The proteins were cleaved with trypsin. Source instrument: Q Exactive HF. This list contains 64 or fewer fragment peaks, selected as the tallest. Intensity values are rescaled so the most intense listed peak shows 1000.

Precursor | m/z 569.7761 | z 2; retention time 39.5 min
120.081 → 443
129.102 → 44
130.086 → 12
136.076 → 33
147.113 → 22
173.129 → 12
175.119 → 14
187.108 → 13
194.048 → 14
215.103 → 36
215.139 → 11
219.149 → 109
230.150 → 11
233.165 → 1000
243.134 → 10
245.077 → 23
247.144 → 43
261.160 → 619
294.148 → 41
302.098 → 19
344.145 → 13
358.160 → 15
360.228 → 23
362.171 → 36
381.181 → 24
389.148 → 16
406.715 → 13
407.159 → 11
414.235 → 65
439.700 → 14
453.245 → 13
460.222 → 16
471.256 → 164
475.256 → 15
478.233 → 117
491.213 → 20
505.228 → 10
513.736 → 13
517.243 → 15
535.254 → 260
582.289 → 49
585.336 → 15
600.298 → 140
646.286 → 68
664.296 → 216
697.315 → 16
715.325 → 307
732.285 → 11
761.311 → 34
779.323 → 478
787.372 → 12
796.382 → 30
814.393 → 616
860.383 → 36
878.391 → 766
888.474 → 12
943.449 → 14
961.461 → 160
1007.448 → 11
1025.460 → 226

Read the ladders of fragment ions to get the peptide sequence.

With m/z 569.7761 and charge 2+, the precursor has a neutral mass of 1137.538 Da.

Take water plus a proton (19.018) as the start and read the y series from the C-terminus:
y1 147.113: +128.095 = K
y2 294.148: +147.035 = M(+15.99)
y3 381.181: +87.033 = S
y4 478.233: +97.052 = P
y5 535.254: +57.021 = G
y6 664.296: +129.042 = E
y7 779.323: +115.027 = D
y8 878.391: +99.068 = V
y9 1025.460: +147.069 = F
Interval from the last y ion to the full peptide (MH+): 113.08 = L/I

The b series goes from the N-terminus, and its starting value is a proton (1.007):
b2 261.160: +260.153 = possibly F + L/I
b3 360.228: +99.068 = V
b4 475.256: +115.028 = D

Calculated mass 1137.538 Da; matched peptide IFVDEGPSM(ox)K. The masses do not tell L from I, so that choice is not read from the ladders.

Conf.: almost certain, 99%
Assigned peaks: a2 (233.165), y8 (878.391), b2 (261.160), y8-CH4SO (814.393), y7 (779.323), imm(F) (120.081), y7-CH4SO (715.325), y5 (535.254), y9 (1025.460), y6 (664.296), y5-CH4SO (471.256), y9-CH4SO (961.461), y6-CH4SO (600.298), y4 (478.233), int. FV-CO (219.149), y6-H2O (646.286), y4-CH4SO (414.235), y1-H2O (129.102), int. FV (247.144), y2 (294.148), int. VD (215.103), int. FVD (362.171), y8-H2O (860.383), y7-H2O (761.311), y3 (381.181), int. DE (245.077), b3 (360.228), y1 (147.113), int. FVDE (491.213), int. DEG (302.098), int. GPSM(ox) (389.148), y4-H2O (460.222), b4 (475.256), y5-H2O (517.243), y8++ (439.700), int. VD-CO (187.108), int. VDE (344.145), y1-NH3 (130.086), y9-H2O (1007.448), y2-CH4SO (230.150)